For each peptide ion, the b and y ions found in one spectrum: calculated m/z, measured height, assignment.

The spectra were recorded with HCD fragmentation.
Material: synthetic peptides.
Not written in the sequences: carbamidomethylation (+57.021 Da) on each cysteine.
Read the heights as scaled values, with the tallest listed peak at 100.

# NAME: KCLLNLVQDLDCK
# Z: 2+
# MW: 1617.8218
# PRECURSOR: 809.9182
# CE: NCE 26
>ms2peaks
(147.11) 9 "y1"
(289.13) 22 "b2"
(307.14) 100 "y2"
(402.22) 13 "b3"
(422.17) 25 "y3"
(515.30) 26 "b4"
(535.25) 36 "y4"
(542.79) 1 "b9²⁺"
(629.34) 8 "b5"
(650.28) 24 "y5"
(736.87) 3 "b12²⁺"
(742.43) 18 "b6"
(745.87) 20 "y12²⁺"
(778.34) 39 "y6"
(841.50) 28 "b7"
(877.41) 44 "y7"
(969.55) 11 "b8"
(990.49) 22 "y8"
(1084.58) 22 "b9"
(1104.54) 42 "y9"
(1197.67) 11 "b10"
(1217.62) 29 "y10"
(1312.69) 48 "b11"
(1330.70) 26 "y11"
(1472.72) 5 "b12"
(1490.73) 26 "y12"
END

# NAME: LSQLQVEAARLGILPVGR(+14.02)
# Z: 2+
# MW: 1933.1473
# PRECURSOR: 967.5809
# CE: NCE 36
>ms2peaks
(189.13) 44 "y1"
(201.12) 5 "b2"
(246.16) 7 "y2"
(329.18) 75 "b3"
(442.28) 60 "y4"
(497.83) 8 "y9²⁺"
(533.35) 7 "y10²⁺"
(555.36) 9 "y5"
(568.87) 100 "y11²⁺"
(570.32) 23 "b5"
(633.39) 15 "y12²⁺"
(633.86) 5 "b12²⁺"
(669.39) 6 "b6"
(682.92) 9 "y13²⁺"
(725.47) 23 "y7"
(746.95) 6 "y14²⁺"
(803.49) 21 "y15²⁺"
(838.55) 24 "y8"
(867.52) 15 "y16²⁺"
(869.47) 6 "b8"
(911.04) 9 "y17²⁺"
(1096.61) 9 "b10"
(1379.80) 9 "b13"
(1492.88) 32 "b14"
(1746.03) 21 "b17"
END

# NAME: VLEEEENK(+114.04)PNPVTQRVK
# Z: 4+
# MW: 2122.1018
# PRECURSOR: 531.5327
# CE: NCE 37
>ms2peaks
(147.11) 6 "y1"
(213.16) 19 "b2"
(316.20) 3 "y5²⁺"
(342.20) 4 "b3"
(346.87) 2 "y9³⁺"
(402.28) 5 "y3"
(414.26) 24 "y7²⁺"
(471.28) 5 "y8²⁺"
(519.81) 16 "y9²⁺"
(530.34) 13 "y4"
(631.39) 100 "y5"
(640.88) 9 "y10²⁺"
(697.90) 3 "y11²⁺"
(730.46) 15 "y6"
(762.42) 5 "y12²⁺"
(826.94) 10 "y13²⁺"
(827.51) 70 "y7"
(891.46) 8 "y14²⁺"
(941.55) 10 "y8"
(1038.61) 52 "y9"
END

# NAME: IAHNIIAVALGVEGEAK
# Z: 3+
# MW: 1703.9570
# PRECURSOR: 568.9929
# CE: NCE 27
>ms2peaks
(147.11) 2 "y1"
(185.13) 4 "b2"
(218.15) 5 "y2"
(316.67) 2 "y6²⁺"
(367.22) 6 "b7²⁺"
(401.72) 9 "y8²⁺"
(404.21) 11 "y4"
(416.76) 14 "b8²⁺"
(436.23) 3 "b4"
(437.24) 1 "y9²⁺"
(452.27) 14 "b9²⁺"
(486.77) 1 "y10²⁺"
(508.82) 2 "b10²⁺"
(533.26) 15 "y5"
(537.33) 3 "b11²⁺"
(549.31) 9 "b5"
(632.33) 16 "y6"
(662.40) 7 "b6"
(689.35) 100 "y7"
(733.44) 30 "b7"
(802.43) 30 "y8"
(832.50) 20 "b8"
(873.47) 19 "y9"
(903.54) 40 "b9"
(972.54) 3 "y10"
(1043.57) 2 "y11"
(1073.65) 3 "b11"
END

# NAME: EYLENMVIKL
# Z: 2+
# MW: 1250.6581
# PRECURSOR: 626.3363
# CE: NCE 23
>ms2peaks
(132.10) 23 "y1"
(260.20) 100 "y2"
(293.11) 32 "b2"
(373.28) 28 "y3"
(472.35) 19 "y4"
(480.28) 16 "y8²⁺"
(603.39) 16 "y5"
(717.43) 33 "y6"
(846.48) 74 "y7"
(959.56) 69 "y8"
(992.48) 27 "b8"
END

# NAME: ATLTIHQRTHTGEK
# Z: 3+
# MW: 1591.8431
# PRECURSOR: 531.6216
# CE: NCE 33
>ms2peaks
(147.11) 17 "y1"
(173.09) 20 "b2"
(333.18) 6 "y3"
(414.72) 5 "y7²⁺"
(434.22) 9 "y4"
(478.75) 9 "y8²⁺"
(547.28) 44 "y9²⁺"
(603.82) 29 "y10²⁺"
(654.34) 100 "y11²⁺"
(710.89) 94 "y12²⁺"
(761.41) 22 "y13²⁺"
(956.49) 10 "y8"
END